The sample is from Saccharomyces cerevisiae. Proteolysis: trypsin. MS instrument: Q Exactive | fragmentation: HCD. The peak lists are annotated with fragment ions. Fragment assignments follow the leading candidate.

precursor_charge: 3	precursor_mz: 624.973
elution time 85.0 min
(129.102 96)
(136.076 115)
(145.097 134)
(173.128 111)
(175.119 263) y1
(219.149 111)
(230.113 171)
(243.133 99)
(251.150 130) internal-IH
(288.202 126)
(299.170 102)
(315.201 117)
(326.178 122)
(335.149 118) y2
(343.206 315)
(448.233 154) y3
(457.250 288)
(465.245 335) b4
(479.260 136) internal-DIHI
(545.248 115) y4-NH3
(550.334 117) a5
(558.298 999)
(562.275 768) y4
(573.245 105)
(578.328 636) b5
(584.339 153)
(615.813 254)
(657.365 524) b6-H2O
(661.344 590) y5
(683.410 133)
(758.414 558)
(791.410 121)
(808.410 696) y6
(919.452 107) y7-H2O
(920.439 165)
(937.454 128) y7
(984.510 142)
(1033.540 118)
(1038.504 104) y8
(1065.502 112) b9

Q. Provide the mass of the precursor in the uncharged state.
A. In daltons, 1871.897, from (m/z − 1.00728) × 3.

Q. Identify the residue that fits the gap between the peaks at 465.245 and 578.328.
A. A difference of 113.083 is observed; it matches leucine or isoleucine (L/I), residue mass 113.084.

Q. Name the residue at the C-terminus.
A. R = arginine.

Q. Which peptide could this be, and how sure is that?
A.
1. VDIHIPC(+57.02)TEFVNLC(+57.02)R: very strong, 99%

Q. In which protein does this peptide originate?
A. Poly(A) polymerase (PAP1, P29468), residues 479 to 493.

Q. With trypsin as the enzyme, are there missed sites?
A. None.

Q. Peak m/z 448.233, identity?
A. The ion y3 accounts for m/z 448.233: the last 3 residues (LCR), charge 1+.

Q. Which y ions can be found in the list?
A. y1, y2, y3, y4, y5, y6, y7 and y8.